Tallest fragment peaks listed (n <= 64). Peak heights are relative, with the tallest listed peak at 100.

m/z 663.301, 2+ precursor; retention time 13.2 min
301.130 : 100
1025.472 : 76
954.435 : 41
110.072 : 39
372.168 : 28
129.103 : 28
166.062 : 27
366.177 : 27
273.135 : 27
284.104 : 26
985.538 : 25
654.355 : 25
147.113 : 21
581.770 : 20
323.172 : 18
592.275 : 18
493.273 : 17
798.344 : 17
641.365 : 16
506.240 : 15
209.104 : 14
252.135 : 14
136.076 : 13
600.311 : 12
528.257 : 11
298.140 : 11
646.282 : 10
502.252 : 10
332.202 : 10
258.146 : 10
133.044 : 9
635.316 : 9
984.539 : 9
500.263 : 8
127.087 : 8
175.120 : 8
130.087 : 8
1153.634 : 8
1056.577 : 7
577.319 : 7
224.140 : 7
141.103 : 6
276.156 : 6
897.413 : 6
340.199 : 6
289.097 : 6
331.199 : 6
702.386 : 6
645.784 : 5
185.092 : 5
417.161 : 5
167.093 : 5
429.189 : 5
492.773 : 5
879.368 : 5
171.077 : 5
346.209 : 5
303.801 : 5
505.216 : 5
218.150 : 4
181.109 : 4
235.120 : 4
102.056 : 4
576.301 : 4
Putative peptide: YHAGVYEC[Carbamidomethyl]QAK (99%)
Modifications: carbamidomethylation on C8
Theoretical neutral mass: 1324.5870 Da
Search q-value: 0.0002
Neutral mass: 1324.587 Da
Order taken from the database: Y6-E7
Fragment annotation: y1 +K at 147.11, y2 +A at 218.15, y3 +Q at 346.21, y4 +C[Carbamidomethyl] at 506.24, y6 +YE at 798.34, y7 +V at 897.41, y8 +G at 954.44, y9 +A at 1025.47, y10++ +H at 581.77, b2 +YH at 301.13, b3 +A at 372.17, b4 +G at 429.19, b5 +V at 528.26, y1-H2O at 129.10, y1-NH3 at 130.09, a2 at 273.14, a5 at 500.26, int(HA-CO) at 181.11, int(HA) at 209.10, int(C[Carbamidomethyl]Q) at 289.10, imm. E at 102.06, imm. H at 110.07, imm. C(cam) at 133.04, imm. Y at 136.08

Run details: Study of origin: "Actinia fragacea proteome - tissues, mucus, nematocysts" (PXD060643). The sample was obtained from Actinia fragacea. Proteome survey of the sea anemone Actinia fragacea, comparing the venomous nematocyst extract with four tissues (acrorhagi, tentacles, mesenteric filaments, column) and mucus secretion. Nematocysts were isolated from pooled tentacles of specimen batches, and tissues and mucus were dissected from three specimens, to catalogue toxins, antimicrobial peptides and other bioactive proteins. Digestion enzyme: trypsin. Instrument: Q Exactive HF; fragmentation: HCD.